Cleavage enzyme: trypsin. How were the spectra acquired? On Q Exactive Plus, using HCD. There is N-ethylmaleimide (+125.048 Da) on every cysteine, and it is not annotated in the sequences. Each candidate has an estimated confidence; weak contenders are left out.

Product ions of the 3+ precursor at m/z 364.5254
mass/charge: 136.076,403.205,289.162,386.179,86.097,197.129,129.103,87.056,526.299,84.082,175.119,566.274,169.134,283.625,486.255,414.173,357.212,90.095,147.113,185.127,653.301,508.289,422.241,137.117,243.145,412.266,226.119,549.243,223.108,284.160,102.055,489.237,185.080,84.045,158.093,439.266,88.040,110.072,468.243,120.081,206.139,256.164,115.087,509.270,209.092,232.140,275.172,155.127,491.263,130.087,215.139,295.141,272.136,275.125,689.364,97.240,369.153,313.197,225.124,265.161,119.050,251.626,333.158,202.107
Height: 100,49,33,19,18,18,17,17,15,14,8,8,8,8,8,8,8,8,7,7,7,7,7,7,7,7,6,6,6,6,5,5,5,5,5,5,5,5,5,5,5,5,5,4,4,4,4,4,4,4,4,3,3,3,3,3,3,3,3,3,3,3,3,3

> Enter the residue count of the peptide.
The peptide has 10 residues.

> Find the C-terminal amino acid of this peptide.
Arginine, i.e. R.

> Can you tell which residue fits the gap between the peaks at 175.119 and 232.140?
With a residue mass of 57.021, glycine (G) matches the gap of 57.021.

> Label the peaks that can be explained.
y1+ at 175.12, y2+ at 232.14, y3+ at 289.16, y4+ at 403.21, y4++ at 202.11, y5+ at 566.27, y6+ at 653.30, b2+ at 243.15, b4+ at 439.27, b5+ at 526.30, b6+ at 689.36, y1-NH3+ at 158.09, y3-NH3+ at 272.14, y4-NH3+ at 386.18, y5-NH3+ at 549.24, y5-NH3++ at 275.13, b2-NH3+ at 226.12, b4-NH3+ at 422.24, b5-H2O+ at 508.29, b5-NH3+ at 509.27, a1+ at 87.06, internal-PV-CO at 169.13, internal-PV at 197.13, internal-PVS at 284.16, imm. K-NH3 at 84.08, imm. Y at 136.08

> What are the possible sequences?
{"NKPVSYNGGR": "98%"}